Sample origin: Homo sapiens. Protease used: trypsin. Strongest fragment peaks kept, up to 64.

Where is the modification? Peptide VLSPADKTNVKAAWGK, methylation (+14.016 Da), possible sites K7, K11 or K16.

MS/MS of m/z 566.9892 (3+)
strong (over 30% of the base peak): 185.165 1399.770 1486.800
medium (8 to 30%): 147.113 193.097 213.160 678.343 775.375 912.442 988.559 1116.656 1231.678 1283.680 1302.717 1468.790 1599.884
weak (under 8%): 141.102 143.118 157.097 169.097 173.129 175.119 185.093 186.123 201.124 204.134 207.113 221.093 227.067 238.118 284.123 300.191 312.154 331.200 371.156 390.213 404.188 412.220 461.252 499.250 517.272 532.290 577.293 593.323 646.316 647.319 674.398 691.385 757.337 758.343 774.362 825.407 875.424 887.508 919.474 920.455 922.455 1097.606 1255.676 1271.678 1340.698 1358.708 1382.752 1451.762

y_6 at 674.398, y_8 at 887.508 and y_9 at 988.559: consistent with K11, not with K7. A fit to y_1 at 147.113, y_2 at 204.134 and y_3 at 390.213 is obtained with K11 and not with K16. K11 carries the modification: VLSPADKTNVK[Methyl]AAWGK.

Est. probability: 90%
Fragment annotation:
ion	m/z
y_1	147.113
y_2	204.134
y_3	390.213
y_4	461.252
y_5	532.290
y_6	674.398
y_8	887.508
y_9	988.559
y_10	1116.656
y_11	1231.678
y_12	1302.717
y_13	1399.770
y_14	1486.800
y_15	1599.884
b_2	213.160
b_3	300.191
y_2-18	186.123
y_13-17	1382.752
y_13-18^2+	691.385
y_14-18	1468.790
a_2	185.165
internal PA-28	141.102
internal SP-28	157.097
internal PA	169.097
internal LS-28	173.129
internal SP	185.093
internal LS	201.124
internal PAD	284.123
internal SPAD	371.156
internal PADK	412.220